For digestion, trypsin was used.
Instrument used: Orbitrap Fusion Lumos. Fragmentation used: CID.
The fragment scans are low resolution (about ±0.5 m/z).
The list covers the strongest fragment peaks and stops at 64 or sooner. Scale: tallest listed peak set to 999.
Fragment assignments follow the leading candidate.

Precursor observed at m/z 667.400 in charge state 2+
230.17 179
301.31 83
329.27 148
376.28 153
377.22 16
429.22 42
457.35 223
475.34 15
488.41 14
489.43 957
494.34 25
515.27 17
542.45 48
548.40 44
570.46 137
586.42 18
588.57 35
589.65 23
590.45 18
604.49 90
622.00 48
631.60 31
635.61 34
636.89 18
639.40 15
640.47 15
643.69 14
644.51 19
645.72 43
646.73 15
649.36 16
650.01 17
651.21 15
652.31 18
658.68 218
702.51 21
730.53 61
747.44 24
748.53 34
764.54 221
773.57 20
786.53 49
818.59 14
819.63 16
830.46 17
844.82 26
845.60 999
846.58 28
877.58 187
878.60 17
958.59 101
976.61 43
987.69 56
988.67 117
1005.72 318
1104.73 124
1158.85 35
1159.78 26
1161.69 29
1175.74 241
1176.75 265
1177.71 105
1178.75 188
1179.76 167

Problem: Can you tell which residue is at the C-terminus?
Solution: Lysine, K.

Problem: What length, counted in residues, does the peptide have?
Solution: It contains 7 residues.

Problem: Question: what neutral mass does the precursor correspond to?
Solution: Result 1332.785 Da; calc: (m/z − 1.00728) × 2.

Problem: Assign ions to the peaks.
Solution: 376.28 [y1 +K[+229.1629]], 489.43 [y2 +L], 604.49 [y3 +D], 764.54 [y4 +C[+57.0215]], 877.58 [y5 +L], 1005.72 [y6 +Q], 329.27 [b1 +[+229.1629]-V], 457.35 [b2 +Q], 570.46 [b3 +L], 730.53 [b4 +C[+57.0215]], 845.60 [b5 +D], 958.59 [b6 +L], 747.44 [y4-17], 987.69 [y6-18], 988.67 [y6-17], 494.34 [y6-18^2], 301.31 [a1], 429.22 [a2], 542.45 [a3], 702.51 [a4], 658.68 [prec-18^2], 377.22 [y1 isotope], 846.58 [b5 isotope], 878.60 [y5 isotope]

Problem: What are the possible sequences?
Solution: [+229.1629]-VQLC[+57.0215]DLK[+229.1629]
Confidence in the match: very high

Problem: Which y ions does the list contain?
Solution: y1, y2, y3, y4, y5 and y6.

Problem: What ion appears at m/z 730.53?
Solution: m/z 730.53 corresponds to b4, i.e. the first 4 residues (VQLC), charge 1+.

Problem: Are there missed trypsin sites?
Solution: No.